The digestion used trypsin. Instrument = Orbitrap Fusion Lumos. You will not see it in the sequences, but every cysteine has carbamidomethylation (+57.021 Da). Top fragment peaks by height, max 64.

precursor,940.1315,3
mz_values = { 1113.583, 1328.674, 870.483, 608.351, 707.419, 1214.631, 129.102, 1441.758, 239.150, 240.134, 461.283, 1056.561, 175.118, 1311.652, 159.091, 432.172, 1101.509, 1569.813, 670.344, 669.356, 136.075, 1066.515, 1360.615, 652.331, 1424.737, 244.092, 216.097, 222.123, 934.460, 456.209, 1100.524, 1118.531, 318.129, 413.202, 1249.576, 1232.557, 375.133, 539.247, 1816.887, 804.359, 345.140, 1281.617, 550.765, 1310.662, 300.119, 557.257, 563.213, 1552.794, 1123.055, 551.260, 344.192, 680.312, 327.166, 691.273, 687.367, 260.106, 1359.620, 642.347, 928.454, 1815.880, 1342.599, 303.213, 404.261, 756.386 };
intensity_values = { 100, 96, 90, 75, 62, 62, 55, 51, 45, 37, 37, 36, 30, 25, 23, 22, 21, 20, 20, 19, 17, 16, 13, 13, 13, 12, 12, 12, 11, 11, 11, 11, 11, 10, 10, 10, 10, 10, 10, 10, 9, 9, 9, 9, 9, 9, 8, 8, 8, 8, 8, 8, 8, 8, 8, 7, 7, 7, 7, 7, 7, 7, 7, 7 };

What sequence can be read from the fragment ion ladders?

The precursor is at m/z 940.1315, its charge is 3+, and its neutral mass is 2817.373 Da.

The y ions, taken from the C-terminus, build up from water plus a proton (19.018):
y1 175.118: +156.100 = R
y2 303.213: +128.095 = K
y3 404.261: +101.048 = T
y4 461.283: +57.022 = G
y5 608.351: +147.068 = F
y6 707.419: +99.068 = V
y7 870.483: +163.064 = Y
y8 1056.561: +186.078 = W
y9 1113.583: +57.022 = G
y10 1214.631: +101.048 = T
y11 1328.674: +114.043 = N
y12 1441.758: +113.084 = L/I
y13 1569.813: +128.055 = Q
y15 1815.880: +246.067 = tentatively D + M, order unknown
Remainder from the last y ion to MH+: 1002.50 = a gap, left open

Take a proton (1.007) as the start and read the b series from the N-terminus:
b? 344.192: +343.185 = a gap, left open
b? 687.367: +343.175 = a gap, left open
b? 1118.531: +431.164 = a gap, left open
b? 1249.576: +131.045 = M

b 687.367 plus y 1815.880 differs from the neutral mass plus two protons by 316.14 = tentatively C(+57.02) + R, order unknown
b 1118.531 plus y 1815.880 differs from the neutral mass plus two protons by 115.02 = D

Together the steps give [343.185][343.175][316.14]DMQLNTGWYVFGTKR, with each open stretch written as its mass. L = Leu or Ile.

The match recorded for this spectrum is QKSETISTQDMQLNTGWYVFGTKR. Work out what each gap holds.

QKS accounts for the 343.185 gap (calc. 343.186).
ETI accounts for the 343.175 gap (calc. 343.174).
STQ accounts for the 316.14 gap (calc. 316.138).
Its calculated mass is 2817.376 Da, and the precursor gives 2817.373.

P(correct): 0.99
Assignments:
175.118 → y1
303.213 → y2
404.261 → y3
461.283 → y4
608.351 → y5
707.419 → y6
870.483 → y7
1056.561 → y8
1113.583 → y9
1214.631 → y10
1328.674 → y11
1441.758 → y12
1569.813 → y13
1815.880 → y15
1066.515 → y18²⁺
1123.055 → y19²⁺
1281.617 → y22²⁺
344.192 → b3
687.367 → b6
1118.531 → b10
1249.576 → b11
1310.662 → y11-H2O
1311.652 → y11-NH3
1424.737 → y12-NH3
1552.794 → y13-NH3
239.150 → b2-H2O
240.134 → b2-NH3
327.166 → b3-NH3
456.209 → b4-NH3
557.257 → b5-NH3
669.356 → b6-H2O
670.344 → b6-NH3
756.386 → b7-H2O
1100.524 → b10-H2O
1101.509 → b10-NH3
550.765 → b10-H2O²⁺
551.260 → b10-NH3²⁺
1359.620 → b12-H2O
1360.615 → b12-NH3
680.312 → b12-H2O²⁺
934.460 → precursor-NH3³⁺
216.097 → internal-NT
244.092 → internal-QD
260.106 → internal-MQ
300.119 → internal-SET-H2O
318.129 → internal-SET
345.140 → internal-TQD
375.133 → internal-QDM
432.172 → internal-STQD
136.075 → Imm-Y
159.091 → Imm-W
1816.887 → y15 M+1